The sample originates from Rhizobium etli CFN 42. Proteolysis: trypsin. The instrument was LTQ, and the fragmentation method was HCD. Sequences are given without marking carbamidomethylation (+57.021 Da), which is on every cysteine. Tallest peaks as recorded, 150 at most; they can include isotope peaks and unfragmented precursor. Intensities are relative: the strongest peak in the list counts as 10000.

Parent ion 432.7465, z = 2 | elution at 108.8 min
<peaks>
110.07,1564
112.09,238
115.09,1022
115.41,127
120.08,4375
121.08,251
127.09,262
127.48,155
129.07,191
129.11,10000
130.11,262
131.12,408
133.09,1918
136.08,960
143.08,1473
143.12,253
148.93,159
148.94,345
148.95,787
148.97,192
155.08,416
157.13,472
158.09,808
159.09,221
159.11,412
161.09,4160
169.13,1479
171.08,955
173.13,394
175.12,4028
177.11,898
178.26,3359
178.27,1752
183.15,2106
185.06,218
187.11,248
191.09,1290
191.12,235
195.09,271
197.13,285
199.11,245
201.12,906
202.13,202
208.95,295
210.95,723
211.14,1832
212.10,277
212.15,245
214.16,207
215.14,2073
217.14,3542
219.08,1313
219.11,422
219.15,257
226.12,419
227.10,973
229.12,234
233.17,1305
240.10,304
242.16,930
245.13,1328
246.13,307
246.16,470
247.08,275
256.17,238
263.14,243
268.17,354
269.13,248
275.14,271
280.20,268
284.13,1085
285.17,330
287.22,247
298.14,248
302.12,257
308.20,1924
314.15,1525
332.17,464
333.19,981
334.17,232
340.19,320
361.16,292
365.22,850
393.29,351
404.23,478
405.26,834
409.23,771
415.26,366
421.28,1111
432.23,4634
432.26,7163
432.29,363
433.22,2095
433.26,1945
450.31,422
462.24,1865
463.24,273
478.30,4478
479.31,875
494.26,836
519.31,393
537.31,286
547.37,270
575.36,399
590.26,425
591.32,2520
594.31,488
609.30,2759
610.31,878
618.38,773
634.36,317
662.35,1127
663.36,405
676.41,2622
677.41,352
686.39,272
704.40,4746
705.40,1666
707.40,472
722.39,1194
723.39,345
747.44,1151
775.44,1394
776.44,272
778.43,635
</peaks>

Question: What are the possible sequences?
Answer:
1) LPPIGPEAA 0.98

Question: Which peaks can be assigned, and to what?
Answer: 143.08 (y2-H2O); 161.09 (y2); 183.15 (a2); 211.14 (b2); 212.15 (b2 M+1); 268.17 (internal-PIG); 280.20 (a3); 284.13 (internal-GPE); 298.14 (internal-PEA); 308.20 (b3); 365.22 (internal-PPIG); 393.29 (a4); 421.28 (b4); 450.31 (a5); 478.30 (b5); 479.31 (b5 M+1); 494.26 (internal-PIGPE); 575.36 (b6); 591.32 (internal-PPIGPE); 676.41 (a7); 677.41 (a7 M+1); 686.39 (b7-H2O); 704.40 (b7); 705.40 (b7 M+1); 747.44 (a8); 775.44 (b8); 776.44 (b8 M+1)

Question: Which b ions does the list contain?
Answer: b2, b3, b4, b5, b6, b7 and b8.